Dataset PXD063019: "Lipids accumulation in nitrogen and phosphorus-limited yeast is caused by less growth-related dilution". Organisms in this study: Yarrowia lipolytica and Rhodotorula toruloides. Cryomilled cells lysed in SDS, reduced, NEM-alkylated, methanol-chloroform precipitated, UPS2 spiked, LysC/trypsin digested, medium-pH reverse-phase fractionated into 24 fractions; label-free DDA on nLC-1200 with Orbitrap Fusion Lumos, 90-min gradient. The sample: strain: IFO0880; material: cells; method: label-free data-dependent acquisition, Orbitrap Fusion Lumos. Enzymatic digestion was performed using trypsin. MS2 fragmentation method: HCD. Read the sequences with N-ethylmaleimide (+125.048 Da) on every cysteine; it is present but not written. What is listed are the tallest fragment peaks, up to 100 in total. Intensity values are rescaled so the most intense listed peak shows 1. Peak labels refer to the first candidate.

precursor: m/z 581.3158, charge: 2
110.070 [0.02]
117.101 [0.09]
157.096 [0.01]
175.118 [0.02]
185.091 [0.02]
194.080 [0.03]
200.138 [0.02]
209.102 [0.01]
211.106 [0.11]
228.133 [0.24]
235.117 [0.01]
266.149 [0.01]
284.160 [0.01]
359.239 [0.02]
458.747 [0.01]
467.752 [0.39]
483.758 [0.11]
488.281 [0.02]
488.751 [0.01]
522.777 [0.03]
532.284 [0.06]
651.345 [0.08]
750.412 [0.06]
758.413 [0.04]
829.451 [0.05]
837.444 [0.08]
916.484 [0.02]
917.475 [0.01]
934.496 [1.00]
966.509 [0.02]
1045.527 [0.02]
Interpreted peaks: 175.12 [y1], 359.24 [y3], 488.28 [y4], 651.35 [y5], 750.41 [y6], 837.44 [y7], 934.50 [y8], 467.75 [y8++], 228.13 [b2], 916.48 [y8-H2O], 917.48 [y8-NH3], 458.75 [y8-H2O++], 1045.53 [y9-NH3], 522.78 [y9-H2O++], 211.11 [b2-NH3], 200.14 [a2], 157.10 [internal PS-CO], 185.09 [internal PS], 266.15 [internal PSV-H2O], 284.16 [internal PSV]
Potential peptides: {"VQPSVYEAIR": "firm, 99%"}
Formula: C52H84N14O16 | Theoretical neutral mass: 1160.6190 Da | Bond coverage: 7 of 9 | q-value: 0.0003 | Observed mass: 1160.617 Da | Order not fixed by the main ion series: V1-Q2, A8-I9